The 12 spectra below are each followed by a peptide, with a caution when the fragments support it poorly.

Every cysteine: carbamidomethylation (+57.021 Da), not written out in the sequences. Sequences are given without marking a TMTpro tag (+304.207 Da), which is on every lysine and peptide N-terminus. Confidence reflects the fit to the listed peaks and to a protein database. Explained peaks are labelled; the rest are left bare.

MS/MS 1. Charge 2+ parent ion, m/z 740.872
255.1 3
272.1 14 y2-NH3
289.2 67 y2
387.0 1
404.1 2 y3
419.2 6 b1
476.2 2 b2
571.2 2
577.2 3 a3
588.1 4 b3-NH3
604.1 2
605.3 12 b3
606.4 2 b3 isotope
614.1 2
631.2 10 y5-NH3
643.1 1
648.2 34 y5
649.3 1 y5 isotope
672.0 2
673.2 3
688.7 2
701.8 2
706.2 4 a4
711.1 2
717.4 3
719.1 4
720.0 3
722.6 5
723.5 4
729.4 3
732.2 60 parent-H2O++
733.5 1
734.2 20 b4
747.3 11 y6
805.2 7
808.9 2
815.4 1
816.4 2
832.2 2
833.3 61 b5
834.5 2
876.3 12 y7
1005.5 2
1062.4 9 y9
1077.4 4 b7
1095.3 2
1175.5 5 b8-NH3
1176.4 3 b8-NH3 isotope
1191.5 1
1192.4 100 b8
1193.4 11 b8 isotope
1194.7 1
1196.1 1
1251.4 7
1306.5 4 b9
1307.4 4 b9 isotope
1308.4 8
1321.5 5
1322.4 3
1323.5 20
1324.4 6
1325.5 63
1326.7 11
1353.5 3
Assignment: NGEEVPFDNR (confidence 99%)
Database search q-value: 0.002

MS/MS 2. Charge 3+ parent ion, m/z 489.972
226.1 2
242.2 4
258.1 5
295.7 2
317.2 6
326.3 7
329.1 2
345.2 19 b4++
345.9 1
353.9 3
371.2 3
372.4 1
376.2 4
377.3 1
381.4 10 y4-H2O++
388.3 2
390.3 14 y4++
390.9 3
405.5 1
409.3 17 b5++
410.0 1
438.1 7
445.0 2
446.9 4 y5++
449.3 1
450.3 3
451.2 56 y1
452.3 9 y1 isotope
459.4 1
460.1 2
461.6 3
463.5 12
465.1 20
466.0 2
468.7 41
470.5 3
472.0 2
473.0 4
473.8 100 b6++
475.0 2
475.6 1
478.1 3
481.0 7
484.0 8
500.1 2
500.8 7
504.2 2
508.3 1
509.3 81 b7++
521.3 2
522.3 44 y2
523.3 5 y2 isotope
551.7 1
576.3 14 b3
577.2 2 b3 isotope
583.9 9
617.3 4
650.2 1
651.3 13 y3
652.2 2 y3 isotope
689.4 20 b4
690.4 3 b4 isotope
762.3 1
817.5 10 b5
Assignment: TGILQEAK (confidence 99%)
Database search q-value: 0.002

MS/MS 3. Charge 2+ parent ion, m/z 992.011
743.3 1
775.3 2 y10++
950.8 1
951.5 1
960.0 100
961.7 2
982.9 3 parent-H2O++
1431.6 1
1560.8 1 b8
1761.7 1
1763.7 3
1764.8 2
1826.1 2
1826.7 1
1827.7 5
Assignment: EMASM[Oxidation]KEEFTR (confidence 50%) or EM[Oxidation]ASMKEEFTR (confidence 40%)

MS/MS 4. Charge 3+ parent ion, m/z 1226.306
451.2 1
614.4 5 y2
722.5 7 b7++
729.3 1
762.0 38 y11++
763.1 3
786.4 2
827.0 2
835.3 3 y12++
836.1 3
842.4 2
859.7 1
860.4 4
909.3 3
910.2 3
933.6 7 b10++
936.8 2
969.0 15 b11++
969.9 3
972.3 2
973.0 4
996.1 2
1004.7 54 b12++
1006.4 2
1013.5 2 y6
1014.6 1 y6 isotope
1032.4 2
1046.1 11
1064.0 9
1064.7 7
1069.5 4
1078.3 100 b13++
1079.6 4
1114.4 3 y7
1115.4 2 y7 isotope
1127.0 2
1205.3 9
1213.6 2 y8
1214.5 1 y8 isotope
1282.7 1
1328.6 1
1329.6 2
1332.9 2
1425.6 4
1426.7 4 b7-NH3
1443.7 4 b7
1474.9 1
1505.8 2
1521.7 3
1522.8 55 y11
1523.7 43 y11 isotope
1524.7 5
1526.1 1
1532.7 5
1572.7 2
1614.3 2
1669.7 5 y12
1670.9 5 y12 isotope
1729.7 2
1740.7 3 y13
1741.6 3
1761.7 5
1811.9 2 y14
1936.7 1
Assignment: FSKEEVDQM[Oxidation]FAAFPPDVTGNLDYK (confidence 99%)
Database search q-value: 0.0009

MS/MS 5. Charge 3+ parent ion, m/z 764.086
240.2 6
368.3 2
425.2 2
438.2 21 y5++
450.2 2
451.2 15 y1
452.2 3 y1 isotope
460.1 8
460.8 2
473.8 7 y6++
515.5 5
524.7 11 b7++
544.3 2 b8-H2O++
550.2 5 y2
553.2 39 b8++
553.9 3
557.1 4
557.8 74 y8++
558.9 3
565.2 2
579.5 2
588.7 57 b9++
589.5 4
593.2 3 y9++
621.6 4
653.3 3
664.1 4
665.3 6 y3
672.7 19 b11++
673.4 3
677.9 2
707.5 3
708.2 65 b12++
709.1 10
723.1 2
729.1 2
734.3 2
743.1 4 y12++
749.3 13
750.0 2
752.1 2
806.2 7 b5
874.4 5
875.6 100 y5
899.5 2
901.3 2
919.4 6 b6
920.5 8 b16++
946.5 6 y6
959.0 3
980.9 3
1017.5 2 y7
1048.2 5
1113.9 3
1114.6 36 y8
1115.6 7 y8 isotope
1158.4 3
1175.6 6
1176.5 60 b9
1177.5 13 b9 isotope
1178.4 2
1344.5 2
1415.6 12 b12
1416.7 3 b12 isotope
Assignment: DADAEIEGAPAAPLDVK (confidence 99%)
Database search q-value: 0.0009

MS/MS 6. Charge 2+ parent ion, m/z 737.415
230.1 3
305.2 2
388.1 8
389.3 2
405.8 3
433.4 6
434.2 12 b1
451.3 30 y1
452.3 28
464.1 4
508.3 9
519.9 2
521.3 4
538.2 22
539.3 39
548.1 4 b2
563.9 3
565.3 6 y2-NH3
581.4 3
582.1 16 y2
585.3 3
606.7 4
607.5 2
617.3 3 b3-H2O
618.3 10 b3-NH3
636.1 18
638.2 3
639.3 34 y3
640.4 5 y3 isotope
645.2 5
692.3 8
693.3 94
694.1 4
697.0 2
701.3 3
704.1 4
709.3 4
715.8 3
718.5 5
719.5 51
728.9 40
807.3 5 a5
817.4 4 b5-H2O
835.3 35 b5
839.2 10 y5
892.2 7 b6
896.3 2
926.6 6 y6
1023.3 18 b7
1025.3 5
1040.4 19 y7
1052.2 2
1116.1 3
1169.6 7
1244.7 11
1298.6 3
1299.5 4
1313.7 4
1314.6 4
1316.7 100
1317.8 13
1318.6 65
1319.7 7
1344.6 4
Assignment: ENSTVGMK (confidence 98%)
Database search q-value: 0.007

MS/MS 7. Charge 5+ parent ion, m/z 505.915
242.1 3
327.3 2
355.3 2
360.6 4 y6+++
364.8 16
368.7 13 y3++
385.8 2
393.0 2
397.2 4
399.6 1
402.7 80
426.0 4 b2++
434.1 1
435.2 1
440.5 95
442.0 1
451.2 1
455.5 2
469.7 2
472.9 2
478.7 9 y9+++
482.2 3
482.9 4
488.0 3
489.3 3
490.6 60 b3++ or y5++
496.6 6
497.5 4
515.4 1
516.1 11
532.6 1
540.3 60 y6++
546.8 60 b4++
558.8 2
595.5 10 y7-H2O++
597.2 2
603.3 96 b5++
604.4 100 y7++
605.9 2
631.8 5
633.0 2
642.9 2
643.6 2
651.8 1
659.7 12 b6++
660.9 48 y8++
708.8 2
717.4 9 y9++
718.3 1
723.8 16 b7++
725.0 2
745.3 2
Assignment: LKEILLQVEDERK (confidence 99%)
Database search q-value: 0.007

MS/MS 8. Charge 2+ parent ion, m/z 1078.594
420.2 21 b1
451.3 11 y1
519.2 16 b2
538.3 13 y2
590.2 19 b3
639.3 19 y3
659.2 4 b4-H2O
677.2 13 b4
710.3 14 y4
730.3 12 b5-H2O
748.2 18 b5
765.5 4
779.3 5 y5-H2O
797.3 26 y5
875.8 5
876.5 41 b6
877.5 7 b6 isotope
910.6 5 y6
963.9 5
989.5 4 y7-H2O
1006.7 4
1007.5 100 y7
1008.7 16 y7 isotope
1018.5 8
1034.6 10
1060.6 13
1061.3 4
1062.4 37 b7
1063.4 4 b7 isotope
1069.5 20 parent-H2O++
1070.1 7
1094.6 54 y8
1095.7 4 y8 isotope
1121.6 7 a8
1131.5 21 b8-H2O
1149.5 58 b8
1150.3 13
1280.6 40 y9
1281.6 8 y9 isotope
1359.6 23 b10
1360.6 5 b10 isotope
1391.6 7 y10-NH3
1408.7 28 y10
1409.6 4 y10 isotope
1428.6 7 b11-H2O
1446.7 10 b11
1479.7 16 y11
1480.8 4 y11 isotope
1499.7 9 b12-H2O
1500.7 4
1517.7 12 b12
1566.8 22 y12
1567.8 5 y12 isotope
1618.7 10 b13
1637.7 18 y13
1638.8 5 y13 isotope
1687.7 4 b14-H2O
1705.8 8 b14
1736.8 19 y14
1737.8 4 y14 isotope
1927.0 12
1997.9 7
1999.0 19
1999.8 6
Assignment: DVASAQWSPLSATSK (confidence 99%)
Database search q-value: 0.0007

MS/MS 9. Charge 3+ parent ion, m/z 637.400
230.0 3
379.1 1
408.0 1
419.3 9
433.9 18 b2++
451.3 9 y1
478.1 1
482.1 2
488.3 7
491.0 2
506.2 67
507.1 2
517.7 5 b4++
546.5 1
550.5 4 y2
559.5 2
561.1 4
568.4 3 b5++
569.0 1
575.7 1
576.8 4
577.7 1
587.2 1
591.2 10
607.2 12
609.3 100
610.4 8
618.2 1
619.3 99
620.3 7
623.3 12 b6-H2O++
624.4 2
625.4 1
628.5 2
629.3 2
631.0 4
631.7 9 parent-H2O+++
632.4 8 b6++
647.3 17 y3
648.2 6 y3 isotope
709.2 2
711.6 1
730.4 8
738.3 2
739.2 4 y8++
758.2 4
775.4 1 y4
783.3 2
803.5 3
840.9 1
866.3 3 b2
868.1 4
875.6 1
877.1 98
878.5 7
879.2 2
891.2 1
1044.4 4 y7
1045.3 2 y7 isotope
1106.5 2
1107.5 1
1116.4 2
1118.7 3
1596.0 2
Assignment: EKPATQPVK (confidence 90%)
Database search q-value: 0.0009

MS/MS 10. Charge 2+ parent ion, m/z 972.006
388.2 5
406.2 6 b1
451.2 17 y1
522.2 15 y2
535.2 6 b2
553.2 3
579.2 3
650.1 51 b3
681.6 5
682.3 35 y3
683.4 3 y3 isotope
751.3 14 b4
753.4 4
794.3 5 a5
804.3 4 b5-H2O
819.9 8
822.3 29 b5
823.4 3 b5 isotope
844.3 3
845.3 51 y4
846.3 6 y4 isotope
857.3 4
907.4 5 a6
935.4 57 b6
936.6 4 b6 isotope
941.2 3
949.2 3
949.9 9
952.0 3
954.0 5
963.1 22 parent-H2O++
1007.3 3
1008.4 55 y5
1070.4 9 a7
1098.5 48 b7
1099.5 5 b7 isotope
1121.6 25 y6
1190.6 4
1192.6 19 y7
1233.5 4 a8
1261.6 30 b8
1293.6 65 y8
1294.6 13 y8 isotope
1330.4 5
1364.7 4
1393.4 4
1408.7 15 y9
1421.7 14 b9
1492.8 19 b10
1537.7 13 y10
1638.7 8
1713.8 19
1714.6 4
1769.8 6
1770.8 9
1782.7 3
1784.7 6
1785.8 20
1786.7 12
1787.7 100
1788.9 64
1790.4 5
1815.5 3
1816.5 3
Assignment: TEDTALYYCAK (confidence 99%)
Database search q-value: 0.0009

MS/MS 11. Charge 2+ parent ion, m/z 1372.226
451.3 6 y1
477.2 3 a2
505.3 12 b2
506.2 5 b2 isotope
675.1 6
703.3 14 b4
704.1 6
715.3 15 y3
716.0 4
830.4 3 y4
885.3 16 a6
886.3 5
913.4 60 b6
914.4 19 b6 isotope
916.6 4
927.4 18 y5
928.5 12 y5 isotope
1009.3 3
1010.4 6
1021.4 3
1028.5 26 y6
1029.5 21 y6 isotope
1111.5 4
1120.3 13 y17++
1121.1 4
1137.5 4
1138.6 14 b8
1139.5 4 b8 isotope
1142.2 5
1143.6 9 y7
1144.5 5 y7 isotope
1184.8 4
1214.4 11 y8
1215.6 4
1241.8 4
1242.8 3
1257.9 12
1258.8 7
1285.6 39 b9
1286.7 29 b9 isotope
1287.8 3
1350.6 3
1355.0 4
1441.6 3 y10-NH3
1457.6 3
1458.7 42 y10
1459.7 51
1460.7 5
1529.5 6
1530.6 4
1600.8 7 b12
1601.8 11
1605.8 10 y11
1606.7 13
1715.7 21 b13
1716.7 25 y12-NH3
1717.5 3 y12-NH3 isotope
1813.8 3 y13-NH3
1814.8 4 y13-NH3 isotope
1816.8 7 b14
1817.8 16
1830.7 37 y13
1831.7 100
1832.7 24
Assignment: AEPTPLPQFPFADTPDTYK (confidence 99%)
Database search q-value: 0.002

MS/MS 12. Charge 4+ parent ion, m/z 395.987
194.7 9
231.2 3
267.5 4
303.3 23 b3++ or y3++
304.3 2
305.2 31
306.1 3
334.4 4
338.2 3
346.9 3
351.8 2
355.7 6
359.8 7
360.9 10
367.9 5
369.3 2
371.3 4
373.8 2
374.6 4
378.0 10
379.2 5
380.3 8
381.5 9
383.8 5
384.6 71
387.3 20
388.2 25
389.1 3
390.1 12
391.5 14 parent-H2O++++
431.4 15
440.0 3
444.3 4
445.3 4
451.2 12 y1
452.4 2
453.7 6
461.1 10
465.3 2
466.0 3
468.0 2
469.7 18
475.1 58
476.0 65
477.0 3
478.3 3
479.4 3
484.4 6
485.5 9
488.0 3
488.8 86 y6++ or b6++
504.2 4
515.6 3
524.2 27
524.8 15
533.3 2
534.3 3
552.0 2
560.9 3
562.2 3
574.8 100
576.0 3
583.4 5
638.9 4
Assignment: RSGLEEPGK (confidence 85%) or anything else (confidence 15%)
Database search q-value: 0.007

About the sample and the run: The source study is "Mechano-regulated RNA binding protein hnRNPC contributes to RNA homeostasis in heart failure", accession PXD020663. The biological source of the sample is Homo sapiens. The protease here was trypsin. Setup: Orbitrap Fusion Lumos, CID. Fragment m/z values are accurate only to about 0.5.